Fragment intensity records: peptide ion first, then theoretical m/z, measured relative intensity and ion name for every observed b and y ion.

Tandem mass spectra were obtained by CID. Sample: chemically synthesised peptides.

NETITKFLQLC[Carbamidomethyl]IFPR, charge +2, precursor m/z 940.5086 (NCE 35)
m=272.172;h=2[y2] m=345.140;h=4[b3] m=417.721;h=1[b7^2]
m=419.240;h=13[y3] m=458.225;h=3[b4] m=467.252;h=1[y7^2]
m=474.263;h=1[b8^2] m=532.324;h=7[y4] m=538.293;h=1[b9^2]
m=559.272;h=7[b5] m=597.329;h=2[y9^2] m=661.376;h=8[y10^2]
m=687.367;h=2[b6] m=692.355;h=26[y5] m=711.900;h=17[y11^2]
m=731.392;h=4[b12^2] m=768.442;h=11[y12^2] m=804.926;h=7[b13^2]
m=805.439;h=33[y6] m=818.966;h=24[y13^2] m=834.436;h=17[b7]
m=853.453;h=6[b14^2] m=883.487;h=8[y14^2] m=933.497;h=23[y7]
m=947.520;h=5[b8] m=1046.582;h=55[y8] m=1075.578;h=10[b9]
m=1188.662;h=11[b10] m=1193.650;h=100[y9] m=1321.745;h=22[y10]
m=1348.693;h=5[b11] m=1422.793;h=38[y11] m=1461.777;h=8[b12]
m=1535.877;h=4[y12] m=1608.845;h=9[b13] m=1636.924;h=3[y13]
m=1705.898;h=2[b14]

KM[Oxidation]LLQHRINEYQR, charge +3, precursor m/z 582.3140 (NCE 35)
m=175.119;h=3[y1] m=195.114;h=2[b3^2] m=276.138;h=2[b2]
m=298.145;h=1[y4^2] m=303.178;h=1[y2] m=355.167;h=1[y5^2]
m=384.215;h=1[b6^2] m=389.222;h=1[b3] m=411.709;h=1[y6^2]
m=462.266;h=3[b7^2] m=466.241;h=10[y3] m=489.759;h=10[y7^2]
m=502.306;h=3[b4] m=518.808;h=17[b8^2] m=558.289;h=22[y8^2]
m=575.829;h=7[b9^2] m=595.283;h=3[y4] m=622.318;h=18[y9^2]
m=630.364;h=2[b5] m=640.351;h=4[b10^2] m=678.860;h=25[y10^2]
m=709.326;h=4[y5] m=721.882;h=2[b11^2] m=735.402;h=94[y11^2]
m=767.423;h=2[b6] m=785.912;h=5[b12^2] m=808.920;h=100[y12^2]
m=822.410;h=4[y6] m=923.524;h=1[b7] m=978.512;h=1[y7]
m=1036.608;h=2[b8] m=1150.651;h=1[b9] m=1243.629;h=1[y9]
m=1356.713;h=1[y10] m=1442.757;h=1[b11]

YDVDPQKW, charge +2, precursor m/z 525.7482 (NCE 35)
m=205.097;h=35[y1] m=279.098;h=70[b2] m=333.192;h=23[y2]
m=337.169;h=4[y5^2] m=378.166;h=27[b3] m=386.703;h=26[y6^2]
m=423.703;h=12[b7^2] m=444.217;h=6[y7^2] m=461.251;h=9[y3]
m=493.193;h=100[b4] m=558.303;h=100[y4] m=590.246;h=5[b5]
m=673.330;h=67[y5] m=718.304;h=25[b6] m=772.399;h=97[y6]
m=846.399;h=94[b7] m=887.426;h=14[y7]

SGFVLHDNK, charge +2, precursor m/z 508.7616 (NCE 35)
m=145.061;h=1[b2] m=147.113;h=1[y1] m=257.124;h=1[y4^2]
m=261.156;h=60[y2] m=292.129;h=44[b3] m=313.666;h=1[y5^2]
m=321.174;h=1[b6^2] m=363.201;h=19[y6^2] m=376.183;h=19[y3]
m=391.198;h=21[b4] m=435.709;h=1[b8^2] m=436.735;h=39[y7^2]
m=465.246;h=11[y8^2] m=504.282;h=1[b5] m=513.242;h=14[y4]
m=626.326;h=73[y5] m=641.341;h=16[b6] m=725.394;h=40[y6]
m=756.367;h=100[b7] m=870.410;h=9[b8] m=872.462;h=7[y7]
m=929.484;h=1[y8]

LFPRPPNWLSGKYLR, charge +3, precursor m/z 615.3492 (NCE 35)
m=175.119;h=1[y1] m=226.137;h=1[y3^2] m=261.160;h=3[b2]
m=288.203;h=1[y2] m=290.184;h=1[y4^2] m=306.187;h=1[b5^2]
m=318.695;h=1[y5^2] m=358.213;h=1[b3] m=362.211;h=2[y6^2]
m=411.735;h=1[b7^2] m=418.753;h=1[y7^2] m=451.266;h=1[y3]
m=504.774;h=2[b8^2] m=511.793;h=1[y8^2] m=514.314;h=1[b4]
m=561.316;h=2[b9^2] m=568.814;h=1[y9^2] m=579.361;h=2[y4]
m=604.832;h=1[b10^2] m=611.366;h=1[b5] m=633.343;h=1[b11^2]
m=636.383;h=2[y5] m=665.867;h=2[y11^2] m=697.391;h=1[b12^2]
m=708.419;h=1[b6] m=723.415;h=8[y6] m=743.917;h=1[y12^2]
m=778.922;h=1[b13^2] m=792.444;h=100[y13^2] m=822.462;h=1[b7]
m=835.464;h=1[b14^2] m=836.499;h=1[y7] m=865.978;h=3[y14^2]
m=1008.541;h=1[b8] m=1022.578;h=1[y8] m=1121.625;h=1[b9]
m=1136.621;h=1[y9] m=1208.657;h=1[b10] m=1265.679;h=1[b11]
m=1330.727;h=1[y11]

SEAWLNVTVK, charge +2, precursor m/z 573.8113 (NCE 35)
m=217.082;h=34[b2] m=246.181;h=5[y2] m=288.119;h=26[b3]
m=337.216;h=1[y6^2] m=347.229;h=22[y3] m=430.255;h=2[y7^2]
m=446.297;h=34[y4] m=465.774;h=24[y8^2] m=474.198;h=38[b4]
m=530.295;h=3[y9^2] m=560.340;h=55[y5] m=587.282;h=16[b5]
m=673.424;h=98[y6] m=701.325;h=5[b6] m=800.394;h=14[b7]
m=859.504;h=65[y7] m=901.441;h=8[b8] m=930.541;h=100[y8]
m=1000.510;h=6[b9] m=1059.583;h=1[y9]

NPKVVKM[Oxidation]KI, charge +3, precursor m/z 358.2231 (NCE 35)
m=132.102;h=2[y1] m=204.120;h=1[y3^2] m=212.103;h=1[b2]
m=260.197;h=1[y2] m=268.167;h=2[y4^2] m=269.671;h=1[b5^2]
m=317.701;h=3[y5^2] m=333.719;h=1[b6^2] m=340.198;h=2[b3]
m=367.236;h=4[y6^2] m=407.232;h=5[y3] m=407.236;h=5[b7^2]
m=431.283;h=8[y7^2] m=439.266;h=5[b4] m=471.284;h=14[b8^2]
m=479.810;h=100[y8^2] m=535.327;h=2[y4] m=538.335;h=2[b5]
m=634.396;h=1[y5] m=666.430;h=1[b6] m=733.464;h=1[y6]
m=813.465;h=1[b7] m=861.559;h=1[y7]

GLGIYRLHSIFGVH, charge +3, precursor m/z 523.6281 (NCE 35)
m=156.077;h=6[y1] m=171.113;h=5[b2] m=228.134;h=6[b3]
m=230.121;h=1[y4^2] m=255.145;h=1[y2] m=312.167;h=2[y3]
m=330.179;h=1[y6^2] m=341.218;h=3[b4] m=387.237;h=1[b7^2]
m=398.709;h=3[y7^2] m=455.251;h=1[y8^2] m=455.767;h=28[b8^2]
m=459.235;h=9[y4] m=499.283;h=16[b9^2] m=504.282;h=4[b5]
m=533.301;h=3[y9^2] m=555.825;h=5[b10^2] m=572.319;h=8[y5]
m=614.833;h=40[y10^2] m=629.359;h=3[b11^2] m=657.870;h=18[b12^2]
m=659.351;h=24[y6] m=660.383;h=8[b6] m=671.375;h=12[y11^2]
m=699.886;h=100[y12^2] m=707.404;h=18[b13^2] m=756.428;h=1[y13^2]
m=773.467;h=2[b7] m=796.410;h=1[y7] m=909.494;h=1[y8]
m=910.526;h=2[b8] m=997.558;h=1[b9] m=1065.595;h=1[y9]
m=1110.642;h=1[b10] m=1228.659;h=1[y10] m=1314.732;h=1[b12]

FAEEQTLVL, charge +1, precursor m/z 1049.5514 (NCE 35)
m=344.254;h=1[y3] m=348.155;h=1[b3] m=445.302;h=1[y4]
m=477.198;h=3[b4] m=573.361;h=1[y5] m=605.257;h=7[b5]
m=702.403;h=1[y6] m=706.304;h=4[b6] m=819.388;h=48[b7]
m=831.446;h=1[y7] m=918.457;h=100[b8]